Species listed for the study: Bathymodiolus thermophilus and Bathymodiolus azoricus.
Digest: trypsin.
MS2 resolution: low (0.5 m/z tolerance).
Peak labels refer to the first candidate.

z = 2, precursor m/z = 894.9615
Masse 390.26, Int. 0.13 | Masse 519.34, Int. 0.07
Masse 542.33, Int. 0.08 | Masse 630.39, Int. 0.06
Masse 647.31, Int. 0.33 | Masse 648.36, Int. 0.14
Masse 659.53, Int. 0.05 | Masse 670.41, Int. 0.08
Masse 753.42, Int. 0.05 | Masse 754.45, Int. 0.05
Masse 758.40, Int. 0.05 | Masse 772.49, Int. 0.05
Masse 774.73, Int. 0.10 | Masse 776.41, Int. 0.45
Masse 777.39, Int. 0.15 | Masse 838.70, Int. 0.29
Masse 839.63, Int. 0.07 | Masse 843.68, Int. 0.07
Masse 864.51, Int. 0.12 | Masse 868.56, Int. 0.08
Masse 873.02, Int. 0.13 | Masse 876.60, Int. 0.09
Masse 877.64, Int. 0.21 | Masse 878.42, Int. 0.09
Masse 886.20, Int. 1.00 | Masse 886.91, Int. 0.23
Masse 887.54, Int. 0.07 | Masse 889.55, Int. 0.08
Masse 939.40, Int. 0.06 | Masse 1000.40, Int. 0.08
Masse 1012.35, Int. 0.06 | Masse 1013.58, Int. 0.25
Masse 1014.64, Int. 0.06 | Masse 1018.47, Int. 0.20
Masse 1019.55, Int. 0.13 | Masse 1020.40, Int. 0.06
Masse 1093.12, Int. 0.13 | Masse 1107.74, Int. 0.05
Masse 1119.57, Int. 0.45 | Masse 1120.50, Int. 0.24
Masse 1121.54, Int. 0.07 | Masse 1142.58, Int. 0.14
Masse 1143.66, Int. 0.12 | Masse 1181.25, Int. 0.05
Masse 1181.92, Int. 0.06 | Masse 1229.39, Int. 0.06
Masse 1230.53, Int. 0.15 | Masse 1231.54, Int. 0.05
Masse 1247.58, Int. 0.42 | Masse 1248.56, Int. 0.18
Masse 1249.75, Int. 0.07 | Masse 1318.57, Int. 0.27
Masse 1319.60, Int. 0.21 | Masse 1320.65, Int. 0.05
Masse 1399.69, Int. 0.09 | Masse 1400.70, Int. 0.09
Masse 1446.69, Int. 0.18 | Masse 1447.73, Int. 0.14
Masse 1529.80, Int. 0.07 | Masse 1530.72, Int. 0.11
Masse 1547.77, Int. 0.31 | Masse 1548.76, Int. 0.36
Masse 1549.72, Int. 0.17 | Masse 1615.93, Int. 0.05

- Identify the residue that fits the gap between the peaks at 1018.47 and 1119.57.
  Gap of 101.10 observed, consistent with residue mass 101.05 for threonine (T).

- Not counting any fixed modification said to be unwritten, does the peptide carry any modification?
  No reportable modification.

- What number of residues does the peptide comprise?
  A total of 15 residues.

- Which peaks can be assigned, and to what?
  y3 +SQR 390.26
y4 +E 519.34
y5 +Q 647.31
y6 +E 776.41
y7 +I 889.55
y8 +E 1018.47
y9 +T 1119.57
y10 +Q 1247.58
y11 +A 1318.57
y12 +Q 1446.69
y13 +T 1547.77
y14^2+ +K 838.70
b5 542.33
b6 +Q 670.41
b9 +TEI 1013.58
b10 +E 1142.58
b12 +QE 1399.69
y5-17 630.39
y6-18 758.40
y8-18 1000.40
y10-17 1230.53
y13-18 1529.80
y13-17 1530.72
b7-18 753.42
b7-17 754.45
precursor-18^2+ 886.20
precursor-17^2+ 886.91
y5 isotope 648.36
y6 isotope 777.39
b9 isotope 1014.64
y8 isotope 1019.55
y9 isotope 1120.50
b10 isotope 1143.66
y10-17 isotope 1231.54
y10 isotope 1248.56
y11 isotope 1319.60
b12 isotope 1400.70
y12 isotope 1447.73
y13 isotope 1548.76

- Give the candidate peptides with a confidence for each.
  IKTQAQTEIEQESQR (99%)